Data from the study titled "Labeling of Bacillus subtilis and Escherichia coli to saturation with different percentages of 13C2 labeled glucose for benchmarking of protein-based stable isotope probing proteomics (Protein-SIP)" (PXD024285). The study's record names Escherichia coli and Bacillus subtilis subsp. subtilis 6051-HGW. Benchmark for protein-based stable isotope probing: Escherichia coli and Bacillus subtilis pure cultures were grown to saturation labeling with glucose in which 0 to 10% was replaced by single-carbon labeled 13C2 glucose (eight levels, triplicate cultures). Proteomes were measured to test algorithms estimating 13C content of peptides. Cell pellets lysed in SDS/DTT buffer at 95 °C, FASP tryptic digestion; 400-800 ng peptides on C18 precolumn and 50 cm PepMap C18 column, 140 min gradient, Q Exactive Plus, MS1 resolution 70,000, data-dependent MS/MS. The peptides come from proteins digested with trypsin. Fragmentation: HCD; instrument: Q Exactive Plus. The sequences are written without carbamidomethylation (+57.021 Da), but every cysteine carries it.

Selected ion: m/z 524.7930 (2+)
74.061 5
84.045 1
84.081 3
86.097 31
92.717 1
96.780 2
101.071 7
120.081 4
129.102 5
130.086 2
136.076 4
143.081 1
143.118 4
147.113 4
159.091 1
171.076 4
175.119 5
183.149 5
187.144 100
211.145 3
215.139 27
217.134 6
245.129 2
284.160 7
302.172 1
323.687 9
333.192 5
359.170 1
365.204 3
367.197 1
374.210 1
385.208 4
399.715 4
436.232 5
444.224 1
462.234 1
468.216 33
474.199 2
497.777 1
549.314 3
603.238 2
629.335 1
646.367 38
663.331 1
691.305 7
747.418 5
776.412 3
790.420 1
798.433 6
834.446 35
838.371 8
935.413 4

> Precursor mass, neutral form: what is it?
1047.571 Da, i.e. (m/z − 1.00728) × 2.

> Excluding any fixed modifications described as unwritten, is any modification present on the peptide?
No, nothing to report.

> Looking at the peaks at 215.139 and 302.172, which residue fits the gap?
The observed gap, 87.033, agrees with the residue mass of serine (S), 87.032.

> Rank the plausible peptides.
TLSTPLFNR
Est. probability: 99%

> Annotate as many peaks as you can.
[(74.061, "a1"), (86.097, "immonium L/I"), (120.081, "immonium F"), (175.119, "y1"), (183.149, "int. PL-CO"), (187.144, "a2"), (211.145, "int. PL"), (215.139, "b2"), (284.160, "b3-H2O"), (302.172, "b3"), (323.687, "y5(2+)"), (365.204, "y6-H2O(2+)"), (374.210, "y6(2+)"), (385.208, "b4-H2O"), (436.232, "y3"), (549.314, "y4"), (629.335, "y5-NH3"), (646.367, "y5"), (747.418, "y6"), (834.446, "y7")]

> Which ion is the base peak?
m/z: 187.144 | Ion: a2 | Description: the first 2 residues (TL), charge 1+, minus CO